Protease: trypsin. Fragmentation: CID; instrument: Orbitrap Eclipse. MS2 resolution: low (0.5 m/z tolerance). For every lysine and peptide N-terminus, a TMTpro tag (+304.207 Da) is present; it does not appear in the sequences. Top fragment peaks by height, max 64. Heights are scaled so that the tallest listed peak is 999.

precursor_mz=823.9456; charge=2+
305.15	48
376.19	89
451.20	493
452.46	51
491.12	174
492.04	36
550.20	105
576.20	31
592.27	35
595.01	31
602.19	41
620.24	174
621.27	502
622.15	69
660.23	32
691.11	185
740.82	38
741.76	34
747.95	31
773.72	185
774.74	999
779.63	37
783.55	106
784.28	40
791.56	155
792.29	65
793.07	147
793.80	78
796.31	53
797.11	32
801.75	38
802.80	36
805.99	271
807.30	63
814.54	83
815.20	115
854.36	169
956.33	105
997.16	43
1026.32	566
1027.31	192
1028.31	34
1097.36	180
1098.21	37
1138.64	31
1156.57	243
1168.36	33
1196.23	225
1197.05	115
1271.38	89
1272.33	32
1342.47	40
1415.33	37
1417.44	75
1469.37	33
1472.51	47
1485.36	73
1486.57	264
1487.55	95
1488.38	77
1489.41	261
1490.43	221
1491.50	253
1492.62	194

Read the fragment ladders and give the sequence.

Precursor m/z = 823.9456, charge = 2+, neutral mass = 1645.877 Da.

The y ions, taken from the C-terminus, build up from water plus a proton (19.018):
y1 451.20: +432.18 = K(+304.21)
y2 550.20: +99.00 = V
y3 621.27: +71.07 = A
y5 793.07: +171.80 = a gap that may be A + T, or D + G (this step gives no order)
y6 956.33: +163.26 = Y
y8 1156.57: +200.24 = a gap that may be A + E, or C + P, or L/I + S, or T + V (this step gives no order)
y9 1271.38: +114.81 = D
Mass difference, last y ion to MH+: 375.50 = A with the terminal +304.21

The b-ion series, read from the N-terminus, with a start of 1.007 (one proton):
b1 376.19: +375.18 = A with the terminal +304.21
b2 491.12: +114.93 = D
b3 620.24: +129.12 = E
b4 691.11: +70.87 = A
b5 854.36: +163.25 = Y
b7 1026.32: +171.96 = a gap that may be A + T, or D + G (this step gives no order)
b8 1097.36: +71.04 = A
b9 1196.23: +98.87 = V
Gap from the last b ion to MH+ - H2O: 432.64 = K(+304.21)

Sequence with mass gaps: ADEAY[gap 171.96]AVK.

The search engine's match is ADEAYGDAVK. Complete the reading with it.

171.96: GD, 172.048 by calculation
Peptide mass: 1645.881 Da (calculated).

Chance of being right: 99%
Annotated peaks: 376.19 b1, 451.20 y1, 491.12 b2, 492.04 b2 isotope, 550.20 y2, 592.27 a3, 602.19 b3-H2O, 620.24 b3, 621.27 y3, 622.15 y3 isotope, 691.11 b4, 793.07 y5, 854.36 b5, 956.33 y6, 1026.32 b7, 1097.36 b8, 1098.21 b8 isotope, 1138.64 y8-H2O, 1156.57 y8, 1168.36 a9, 1196.23 b9, 1197.05 b9 isotope, 1271.38 y9, 1272.33 y9 isotope